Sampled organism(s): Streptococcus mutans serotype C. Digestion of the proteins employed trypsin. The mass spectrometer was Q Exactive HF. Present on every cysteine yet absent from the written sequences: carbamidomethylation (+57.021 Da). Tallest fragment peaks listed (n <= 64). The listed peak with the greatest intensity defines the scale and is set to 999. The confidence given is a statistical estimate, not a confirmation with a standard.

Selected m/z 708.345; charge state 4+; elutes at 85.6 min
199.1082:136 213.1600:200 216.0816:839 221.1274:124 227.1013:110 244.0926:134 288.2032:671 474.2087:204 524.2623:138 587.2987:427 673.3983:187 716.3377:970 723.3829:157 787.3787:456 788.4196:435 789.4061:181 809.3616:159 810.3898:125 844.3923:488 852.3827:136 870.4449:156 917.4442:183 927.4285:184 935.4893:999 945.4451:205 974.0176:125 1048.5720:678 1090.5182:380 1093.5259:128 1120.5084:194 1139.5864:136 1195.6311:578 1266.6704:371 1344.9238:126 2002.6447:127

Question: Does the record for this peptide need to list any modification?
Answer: None.

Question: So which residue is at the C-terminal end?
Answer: Lysine, i.e. K.

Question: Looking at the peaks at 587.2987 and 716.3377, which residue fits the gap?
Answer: The residue mass of glutamate (E) is 129.0426, which matches the gap of 129.0390.

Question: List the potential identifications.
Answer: ARDMIEAGTFTQDQAFLFDEQIRK (prob. 90%)

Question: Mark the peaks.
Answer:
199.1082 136 ?
213.1600 200 ?
216.0816 839 ?
221.1274 124 ?
227.1013 110 ?
244.0926 134 internal-QD
288.2032 671 ?
474.2087 204 b4
524.2623 138 ?
587.2987 427 b5
673.3983 187 y5
716.3377 970 b6
723.3829 157 ?
787.3787 456 b7
788.4196 435 y6
789.4061 181 ?
809.3616 159 b15-H2O^2
810.3898 125 ?
844.3923 488 b8
852.3827 136 ?
870.4449 156 ?
917.4442 183 a9
927.4285 184 b9-H2O
935.4893 999 y7
945.4451 205 b9
974.0176 125 ?
1048.5720 678 y8
1090.5182 380 ?
1093.5259 128 ?
1120.5084 194 ?
1139.5864 136 ?
1195.6311 578 y9
1266.6704 371 y10
1344.9238 126 ?
2002.6447 127 ?